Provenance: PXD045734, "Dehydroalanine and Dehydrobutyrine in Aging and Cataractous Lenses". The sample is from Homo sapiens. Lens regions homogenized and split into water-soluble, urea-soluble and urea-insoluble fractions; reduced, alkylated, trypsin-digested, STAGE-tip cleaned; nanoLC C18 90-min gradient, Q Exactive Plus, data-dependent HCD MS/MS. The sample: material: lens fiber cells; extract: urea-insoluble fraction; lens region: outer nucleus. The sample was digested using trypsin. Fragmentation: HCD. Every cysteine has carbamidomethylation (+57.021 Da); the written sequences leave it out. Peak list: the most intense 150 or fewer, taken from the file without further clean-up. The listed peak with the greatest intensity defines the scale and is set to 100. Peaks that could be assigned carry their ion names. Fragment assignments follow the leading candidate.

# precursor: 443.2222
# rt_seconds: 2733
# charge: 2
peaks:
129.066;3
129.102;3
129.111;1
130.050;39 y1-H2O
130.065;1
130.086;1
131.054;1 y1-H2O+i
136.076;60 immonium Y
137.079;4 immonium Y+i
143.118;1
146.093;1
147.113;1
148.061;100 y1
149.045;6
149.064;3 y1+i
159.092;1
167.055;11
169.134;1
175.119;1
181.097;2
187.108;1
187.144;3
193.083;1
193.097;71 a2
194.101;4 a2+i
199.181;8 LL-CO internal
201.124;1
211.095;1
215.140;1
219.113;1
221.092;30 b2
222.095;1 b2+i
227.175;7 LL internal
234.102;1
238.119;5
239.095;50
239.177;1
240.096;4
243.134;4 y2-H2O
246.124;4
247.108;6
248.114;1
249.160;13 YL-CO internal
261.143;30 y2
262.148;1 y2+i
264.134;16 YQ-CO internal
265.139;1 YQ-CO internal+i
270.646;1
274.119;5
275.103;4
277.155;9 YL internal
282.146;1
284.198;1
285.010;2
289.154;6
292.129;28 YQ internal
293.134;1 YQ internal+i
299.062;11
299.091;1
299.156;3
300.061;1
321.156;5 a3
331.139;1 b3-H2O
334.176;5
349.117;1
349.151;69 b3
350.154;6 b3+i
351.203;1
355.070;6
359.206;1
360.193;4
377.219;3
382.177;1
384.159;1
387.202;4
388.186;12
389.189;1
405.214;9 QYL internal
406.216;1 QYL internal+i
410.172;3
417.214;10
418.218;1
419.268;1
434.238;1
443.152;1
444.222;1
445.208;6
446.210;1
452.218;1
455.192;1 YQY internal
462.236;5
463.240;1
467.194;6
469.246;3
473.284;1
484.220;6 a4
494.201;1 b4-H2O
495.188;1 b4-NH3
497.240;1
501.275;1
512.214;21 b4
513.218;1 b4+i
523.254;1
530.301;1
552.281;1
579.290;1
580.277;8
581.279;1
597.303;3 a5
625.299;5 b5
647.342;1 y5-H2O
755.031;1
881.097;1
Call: GYQYLLE
Assignment confidence: 0.45
Other candidates: GYQYILE, 0.45
I/L variants: identical fragment masses.
Neutral mass: 884.430 Da